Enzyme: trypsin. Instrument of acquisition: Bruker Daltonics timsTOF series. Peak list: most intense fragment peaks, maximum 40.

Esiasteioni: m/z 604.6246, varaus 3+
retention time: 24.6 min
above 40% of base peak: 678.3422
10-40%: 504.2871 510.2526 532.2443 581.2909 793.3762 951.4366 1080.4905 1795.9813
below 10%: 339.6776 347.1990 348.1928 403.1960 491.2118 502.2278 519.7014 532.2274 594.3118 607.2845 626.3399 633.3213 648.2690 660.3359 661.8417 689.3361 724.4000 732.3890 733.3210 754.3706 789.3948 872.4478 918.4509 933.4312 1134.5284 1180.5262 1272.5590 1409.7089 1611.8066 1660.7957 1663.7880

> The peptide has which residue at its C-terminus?
Lysine, i.e. K.

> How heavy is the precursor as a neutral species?
The neutral mass is 1810.852 Da, from (m/z − 1.00728) × 3.

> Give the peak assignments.
347.1990 (y3 +AEK); 510.2526 (y4 +Y); 581.2909 (y5 +A); 678.3422 (y6 +P); 339.6776 (y6(2+)); 793.3762 (y7 +D); 951.4366 (y9 +GT); 1080.4905 (y10 +E); 504.2871 (b4); 732.3890 (b6 +VE); 918.4509 (b8 +EG); 1134.5284 (b10 +TD); 660.3359 (y6-18); 933.4312 (y9-18); 532.2274 (y10-17(2+)); 607.2845 (b11-18(2+)); 403.1960 (internal PAYA)

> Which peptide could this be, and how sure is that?
FDKLVEEGTDPAYAEK
ID confidence: firm, 98%
Competing matches: none

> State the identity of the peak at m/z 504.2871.
The m/z 504.2871 peak is b4, meaning the first 4 residues (FDKL), charge 1+.

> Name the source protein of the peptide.
Ketol-acid reductoisomerase (NADP(+)) (ilvC, P58256, Escherichia coli), residues 237 to 252.

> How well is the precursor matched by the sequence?
We calculate m/z 604.6281, so the error is -5.8 ppm.

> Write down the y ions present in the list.
y3, y4, y5, y6, y7, y9 and y10.